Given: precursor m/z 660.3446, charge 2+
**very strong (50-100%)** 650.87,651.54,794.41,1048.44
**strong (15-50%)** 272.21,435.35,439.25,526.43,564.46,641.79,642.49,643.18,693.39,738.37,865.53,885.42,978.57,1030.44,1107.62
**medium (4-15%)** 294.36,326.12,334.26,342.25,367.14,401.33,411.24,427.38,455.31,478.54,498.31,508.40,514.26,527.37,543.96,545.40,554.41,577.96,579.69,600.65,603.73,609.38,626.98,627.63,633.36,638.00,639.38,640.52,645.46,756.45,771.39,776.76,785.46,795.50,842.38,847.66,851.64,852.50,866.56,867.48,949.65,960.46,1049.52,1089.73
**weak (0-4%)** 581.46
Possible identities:
1) LVELATEEYPR | very strong
Chemical formula: C59H94N14O20 | Calculated mass: 1318.6769 Da | Error: -1.7 ppm | Matched intensity: 65% | Bonds covered: 8 of 10 | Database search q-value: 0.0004 | Protein's organism: Bacteroides thetaiotaomicron | Neutral mass: 1318.675 Da | Stretches of unproven order: L1-V2, P10-R11
Interpreted peaks:
ion	m/z
y2	272.21
b3	342.25
a4	427.38
y3	435.35
b4	455.31
b5-H2O	508.40
b5	526.43
b5 isotope	527.37
y9-H2O++	545.40
y9++	554.41
y4	564.46
b6-H2O	609.38
parent-H2O++	651.54
y5	693.39
b7-H2O	738.37
b7	756.45
y6	794.41
y6 isotope	795.50
y7	865.53
y7 isotope	866.56
b8-H2O	867.48
b8	885.42
y8-H2O	960.46
y8	978.57
b9	1048.44
b9 isotope	1049.52
y9	1107.62

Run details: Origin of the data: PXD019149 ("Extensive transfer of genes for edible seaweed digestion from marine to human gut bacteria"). Derived from Bacteroides thetaiotaomicron. Recorded for this sample: strain: 3731. Proteolytic enzyme: trypsin. The fragmentation method was CID, and the measurements were made on LTQ Orbitrap Classic. Fragments were measured at unit resolution, so match them within 0.5 m/z.